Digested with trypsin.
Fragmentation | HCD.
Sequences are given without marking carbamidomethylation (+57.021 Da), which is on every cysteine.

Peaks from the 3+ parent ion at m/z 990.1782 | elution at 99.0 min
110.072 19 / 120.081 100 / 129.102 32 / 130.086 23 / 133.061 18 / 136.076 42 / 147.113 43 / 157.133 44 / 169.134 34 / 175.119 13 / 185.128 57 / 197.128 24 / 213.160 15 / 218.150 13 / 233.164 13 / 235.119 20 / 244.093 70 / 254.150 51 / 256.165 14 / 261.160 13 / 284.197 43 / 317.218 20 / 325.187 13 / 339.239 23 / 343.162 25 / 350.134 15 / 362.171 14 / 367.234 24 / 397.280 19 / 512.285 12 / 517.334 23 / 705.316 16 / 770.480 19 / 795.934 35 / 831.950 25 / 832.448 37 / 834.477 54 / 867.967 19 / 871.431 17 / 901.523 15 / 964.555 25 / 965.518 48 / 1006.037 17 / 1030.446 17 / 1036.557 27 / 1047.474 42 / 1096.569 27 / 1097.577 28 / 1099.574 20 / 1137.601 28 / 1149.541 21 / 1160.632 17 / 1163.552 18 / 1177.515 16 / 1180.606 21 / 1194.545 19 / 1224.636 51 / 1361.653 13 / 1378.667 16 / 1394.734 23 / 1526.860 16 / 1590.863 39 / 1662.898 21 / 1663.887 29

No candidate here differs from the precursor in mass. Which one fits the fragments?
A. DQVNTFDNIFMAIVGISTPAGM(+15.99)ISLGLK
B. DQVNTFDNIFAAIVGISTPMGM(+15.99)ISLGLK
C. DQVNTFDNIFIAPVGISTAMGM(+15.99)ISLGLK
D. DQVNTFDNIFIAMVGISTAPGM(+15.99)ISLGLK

Candidate C. b and y ions that find a matching peak: 9 for A, 10 for B, 17 for C and 12 for D.

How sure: very high, 99%
Annotated peaks:
147.11: y1+
317.22: y3+
517.33: y5+
834.48: y8+
965.52: y9+
1036.56: y10+
1137.60: y11+
1224.64: y12+
1394.73: y14+
1590.86: y16+
795.93: y16++
244.09: b2+
343.16: b3+
705.32: b6+
1047.47: b9+
1194.55: b10+
1378.67: b12+
129.10: y1-H2O+
130.09: y1-NH3+
770.48: y8-CH4SO+
901.52: y9-CH4SO+
1160.63: y12-CH4SO+
1526.86: y16-CH4SO+
1030.45: b9-NH3+
1177.52: b10-NH3+
157.13: internal IA-CO
169.13: internal PV-CO
185.13: internal IA
197.13: internal PV
233.16: internal IF-CO
254.15: internal PVG
261.16: internal IF
284.20: internal LGL
325.19: internal APVG
367.23: internal PVGI
120.08: Imm-F